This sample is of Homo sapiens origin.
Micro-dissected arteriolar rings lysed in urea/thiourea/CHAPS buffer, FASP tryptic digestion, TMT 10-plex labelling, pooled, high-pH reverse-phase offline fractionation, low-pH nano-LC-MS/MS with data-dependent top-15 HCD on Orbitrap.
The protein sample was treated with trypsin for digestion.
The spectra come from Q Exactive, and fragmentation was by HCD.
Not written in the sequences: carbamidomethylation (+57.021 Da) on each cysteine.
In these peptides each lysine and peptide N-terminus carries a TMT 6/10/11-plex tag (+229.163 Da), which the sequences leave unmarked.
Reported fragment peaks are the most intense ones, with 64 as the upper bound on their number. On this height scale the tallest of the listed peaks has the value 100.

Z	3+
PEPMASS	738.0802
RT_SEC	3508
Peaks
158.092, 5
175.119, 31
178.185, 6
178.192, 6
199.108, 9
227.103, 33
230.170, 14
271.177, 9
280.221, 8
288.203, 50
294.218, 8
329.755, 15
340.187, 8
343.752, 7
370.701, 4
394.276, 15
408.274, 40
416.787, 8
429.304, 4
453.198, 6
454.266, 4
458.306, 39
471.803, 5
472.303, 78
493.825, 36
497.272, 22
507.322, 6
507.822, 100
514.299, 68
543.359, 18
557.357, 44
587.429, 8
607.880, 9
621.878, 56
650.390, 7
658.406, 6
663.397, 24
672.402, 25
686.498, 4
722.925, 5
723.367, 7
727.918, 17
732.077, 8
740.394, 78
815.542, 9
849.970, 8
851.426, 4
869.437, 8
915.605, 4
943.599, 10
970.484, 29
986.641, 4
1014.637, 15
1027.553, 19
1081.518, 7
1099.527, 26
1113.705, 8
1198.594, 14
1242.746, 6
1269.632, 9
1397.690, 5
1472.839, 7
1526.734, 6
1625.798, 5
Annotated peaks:
175.119,y1
288.203,y2
514.299,y4
740.394,y6
370.701,y6++
869.437,y7
970.484,y8
1099.527,y9
1198.594,y10
1269.632,y11
1397.690,y12
1526.734,y13
1625.798,y14
587.429,b1
294.218,b1++
686.498,b2
343.752,b2++
815.542,b3
408.274,b3++
943.599,b4
472.303,b4++
1014.637,b5
507.822,b5++
1113.705,b6
557.357,b6++
1242.746,b7
621.878,b7++
672.402,b8++
1472.839,b9
849.970,b11++
158.092,y1-NH3
271.177,y2-NH3
497.272,y4-NH3
723.367,y6-NH3
851.426,y7-H2O
1081.518,y9-H2O
663.397,b8-H2O++
727.918,b9-H2O++
915.605,a4
986.641,a5
732.077,precursor-H2O+++
199.108,EP-CO internal
227.103,EP internal
340.187,PEL internal
453.198,EPEP internal
230.170,intact tag
Proposed peptides:
#1 KVEQAVETEPEPELR, secure
Mods: only the fixed ones | Formula: C91[13C]8H164N22[15N]2O32 | Monoisotopic mass: 2211.2153 Da | Precursor error: +1.6 ppm | Intensity explained: 81% | Precursor neutral mass: 2211.219 Da | Specificity: one end was not made by the enzyme | Residues the ladder does not order: P10-E11, P12-E13